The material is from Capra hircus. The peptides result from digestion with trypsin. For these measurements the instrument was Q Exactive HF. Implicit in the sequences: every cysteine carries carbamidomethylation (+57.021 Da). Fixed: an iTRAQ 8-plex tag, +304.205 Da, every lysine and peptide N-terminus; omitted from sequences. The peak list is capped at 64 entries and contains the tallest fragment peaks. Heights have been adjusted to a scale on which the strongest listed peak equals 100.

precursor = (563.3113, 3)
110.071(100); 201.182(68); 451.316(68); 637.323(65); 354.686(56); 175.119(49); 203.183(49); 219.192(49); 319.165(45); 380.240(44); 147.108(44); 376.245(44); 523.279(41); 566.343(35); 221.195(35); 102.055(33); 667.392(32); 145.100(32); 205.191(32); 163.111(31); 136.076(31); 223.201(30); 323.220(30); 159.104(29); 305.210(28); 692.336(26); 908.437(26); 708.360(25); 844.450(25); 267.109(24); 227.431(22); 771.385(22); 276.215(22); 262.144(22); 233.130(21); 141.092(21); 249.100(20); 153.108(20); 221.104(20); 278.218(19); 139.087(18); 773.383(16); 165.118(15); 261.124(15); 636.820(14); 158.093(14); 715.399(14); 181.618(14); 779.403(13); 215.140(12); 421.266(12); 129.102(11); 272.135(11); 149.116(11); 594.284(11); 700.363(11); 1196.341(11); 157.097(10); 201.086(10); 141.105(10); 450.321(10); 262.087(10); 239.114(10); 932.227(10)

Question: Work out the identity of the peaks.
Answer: E immonium 102.06 | whole tag 305.21 | b1 376.25 | y1 451.32 | b2 523.28 | y2 566.34 | b3 637.32 | y3 667.39 | b4 708.36 | b5-CH4SO 715.40 | b5 779.40 | p++ 844.45 | b6 908.44

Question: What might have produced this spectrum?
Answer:
1) AM[Oxidation]NAAEITDK (almost certain, 99%)

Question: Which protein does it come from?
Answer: ARF GTPase 1 (ARF1, A0A8C2QW95), residues 329 to 338; it is shared, with other genes numbering 7.

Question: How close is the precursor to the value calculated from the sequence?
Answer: The calculated m/z comes out at 563.3097, for an error of +2.9 ppm.

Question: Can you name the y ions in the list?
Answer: y1, y2 and y3.